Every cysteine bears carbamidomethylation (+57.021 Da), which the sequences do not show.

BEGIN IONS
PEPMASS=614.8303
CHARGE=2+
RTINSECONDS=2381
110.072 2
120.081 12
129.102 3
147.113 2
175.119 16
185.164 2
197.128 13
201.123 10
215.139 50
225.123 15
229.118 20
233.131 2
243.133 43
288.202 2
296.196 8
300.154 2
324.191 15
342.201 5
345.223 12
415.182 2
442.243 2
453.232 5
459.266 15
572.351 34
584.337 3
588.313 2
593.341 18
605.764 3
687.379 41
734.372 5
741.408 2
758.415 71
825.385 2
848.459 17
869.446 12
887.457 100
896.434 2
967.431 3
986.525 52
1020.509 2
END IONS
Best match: [+42.0106]-LSVEADINGLR - confident, 99%
Elemental formula: C52H89N15O19 | Explained intensity: 84% | Backbone bonds with an ion: 9 of 10 | Protein: Keratin, type I cytoskeletal 17 (KRT17, Q04695) | Protein positions: 181-191 | Protein's organism: Homo sapiens | Measured neutral mass: 1227.646 Da
What each peak is: 887.457 -> y8, 758.415 -> y7, 986.525 -> y9, 215.139 -> a2, 243.133 -> b2, 687.379 -> y6, 572.351 -> y5, 229.118 -> VE internal, 175.119 -> y1, 324.191 -> b3-H2O, 225.123 -> b2-H2O, 459.266 -> y4, 345.223 -> y3, 869.446 -> y8-H2O, 201.123 -> VE-CO internal, 342.201 -> b3, 453.232 -> b4-H2O, 442.243 -> y4-NH3, 300.154 -> VEA internal, 288.202 -> y2, 415.182 -> VEAD internal

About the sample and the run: Sample: Homo sapiens. Protein cleavage by trypsin. Fragmentation used: HCD.